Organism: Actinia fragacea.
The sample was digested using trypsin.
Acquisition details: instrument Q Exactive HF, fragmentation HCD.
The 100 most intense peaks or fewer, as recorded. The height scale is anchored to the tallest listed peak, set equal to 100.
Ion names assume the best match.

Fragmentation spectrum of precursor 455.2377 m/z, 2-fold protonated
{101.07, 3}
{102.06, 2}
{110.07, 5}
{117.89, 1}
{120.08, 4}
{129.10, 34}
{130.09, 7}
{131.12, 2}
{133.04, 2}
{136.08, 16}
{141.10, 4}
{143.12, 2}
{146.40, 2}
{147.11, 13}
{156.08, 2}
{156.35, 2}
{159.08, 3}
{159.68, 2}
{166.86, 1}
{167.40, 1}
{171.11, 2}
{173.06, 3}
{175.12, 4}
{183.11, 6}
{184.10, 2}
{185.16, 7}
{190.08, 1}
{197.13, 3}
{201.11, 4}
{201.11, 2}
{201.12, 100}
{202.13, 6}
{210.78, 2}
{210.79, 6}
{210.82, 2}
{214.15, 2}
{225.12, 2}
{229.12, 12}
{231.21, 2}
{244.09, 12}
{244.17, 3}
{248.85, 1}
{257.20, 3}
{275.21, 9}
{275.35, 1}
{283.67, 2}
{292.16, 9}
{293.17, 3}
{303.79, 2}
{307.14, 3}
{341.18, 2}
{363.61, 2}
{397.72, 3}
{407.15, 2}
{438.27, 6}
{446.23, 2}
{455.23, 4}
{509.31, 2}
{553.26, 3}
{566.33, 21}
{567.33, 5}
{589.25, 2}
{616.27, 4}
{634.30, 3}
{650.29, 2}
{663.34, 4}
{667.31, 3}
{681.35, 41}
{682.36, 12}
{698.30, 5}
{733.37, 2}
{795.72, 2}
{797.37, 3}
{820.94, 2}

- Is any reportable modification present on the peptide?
  No, none to report.

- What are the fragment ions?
  147.11 = y_1 +K, 275.21 = y_2 +K, 438.27 = y_3 +Y, 509.31 = y_4 +A, 566.33 = y_5 +G, 283.67 = y_5^2+, 681.35 = y_6 +D, 341.18 = y_6^2+, 397.72 = y_7^2+ +L, 229.12 = b_2 +DL, 129.10 = y_1-H2O, 130.09 = y_1-NH3, 257.20 = y_2-H2O, 663.34 = y_6-H2O, 201.12 = a_2, 446.23 = prec-H2O^2+, 455.23 = prec^2+, 173.06 = internal-DG, 244.09 = internal-DGA, 292.16 = internal-YK, 407.15 = internal-DGAY, 136.08 = imm. Y, 202.13 = a_2 isotope, 293.17 = internal-YK isotope, 567.33 = y_5 isotope, 682.36 = y_6 isotope

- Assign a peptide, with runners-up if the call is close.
  1. DLDGAYKK (99%)

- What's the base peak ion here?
  m/z 201.12 is assigned as a_2, that is, the first 2 residues (DL), charge 1+, minus CO.

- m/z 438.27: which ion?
  The peak at m/z 438.27 is assigned to y_3, which represents the last 3 residues (YKK), charge 1+.

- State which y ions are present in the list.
  y1, y2, y3, y4, y5, y6 and y7.